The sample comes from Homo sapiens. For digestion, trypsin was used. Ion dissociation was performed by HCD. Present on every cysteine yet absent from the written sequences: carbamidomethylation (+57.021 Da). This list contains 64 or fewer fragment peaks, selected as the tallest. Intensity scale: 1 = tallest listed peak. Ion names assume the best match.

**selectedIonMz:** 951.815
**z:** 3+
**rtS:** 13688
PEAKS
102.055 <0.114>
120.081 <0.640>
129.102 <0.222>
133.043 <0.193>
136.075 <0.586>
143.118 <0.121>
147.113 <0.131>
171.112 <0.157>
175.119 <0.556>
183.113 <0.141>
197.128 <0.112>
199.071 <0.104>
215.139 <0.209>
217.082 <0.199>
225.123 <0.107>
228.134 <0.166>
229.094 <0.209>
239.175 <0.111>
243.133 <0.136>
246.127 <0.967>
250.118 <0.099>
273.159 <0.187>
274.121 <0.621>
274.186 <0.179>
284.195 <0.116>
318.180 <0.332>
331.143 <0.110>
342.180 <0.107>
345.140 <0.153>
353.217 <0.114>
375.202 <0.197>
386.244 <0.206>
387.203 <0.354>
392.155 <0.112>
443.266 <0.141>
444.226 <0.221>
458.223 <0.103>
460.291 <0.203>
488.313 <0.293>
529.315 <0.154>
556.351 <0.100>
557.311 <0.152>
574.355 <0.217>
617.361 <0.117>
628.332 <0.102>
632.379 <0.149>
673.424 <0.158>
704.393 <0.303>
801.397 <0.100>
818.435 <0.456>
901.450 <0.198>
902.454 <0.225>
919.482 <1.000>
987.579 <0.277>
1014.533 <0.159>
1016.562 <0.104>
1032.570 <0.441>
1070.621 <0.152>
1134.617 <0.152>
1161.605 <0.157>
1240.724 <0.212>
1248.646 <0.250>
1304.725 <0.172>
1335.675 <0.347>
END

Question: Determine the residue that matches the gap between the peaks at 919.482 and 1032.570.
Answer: Between the peaks lies a gap of 113.088, matching leucine or isoleucine (L/I), for which the residue mass is 113.084.

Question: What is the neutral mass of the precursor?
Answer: It is 2852.423 Da, since (m/z − 1.00728) × 3 gives that value.

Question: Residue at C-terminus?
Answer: Arginine, written R.

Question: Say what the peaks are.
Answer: 919.482 y8, 246.127 a2, 274.121 b2, 136.075 immonium Y, 175.119 y1, 818.435 y7, 1032.570 y9, 387.203 b3, 1335.675 y12, 704.393 y6, 488.313 y4, 1248.646 y11, 902.454 y8-NH3, 444.226 b4, 215.139 int. IT, 229.094 int. NN, 217.082 int. SE, 901.450 b8, 133.043 a1, 274.186 y2, 228.134 int. LN, 1014.533 b9, 1161.605 y10, 171.112 int. LG, 529.315 a5, 345.140 int. SEQ, 557.311 b5, 243.133 int. EI, 143.118 int. LG-CO, 617.361 y5, 284.195 int. LLG, 102.055 immonium E, 197.128 int. IT-H2O, 392.155 int. NNY, 342.180 int. LNN, 225.123 int. EI-H2O, 199.071 int. SE-H2O, 458.223 int. LSEQ

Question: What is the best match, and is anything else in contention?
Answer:
  CLLGLSEQLLNNYSSEITNSETLVR (99%)

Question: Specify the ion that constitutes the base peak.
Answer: Peak m/z 919.482 -> y8: the last 8 residues (TNSETLVR), charge 1+.

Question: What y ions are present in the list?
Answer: y1, y2, y4, y5, y6, y7, y8, y9, y10, y11 and y12.

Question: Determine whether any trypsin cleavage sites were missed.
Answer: None.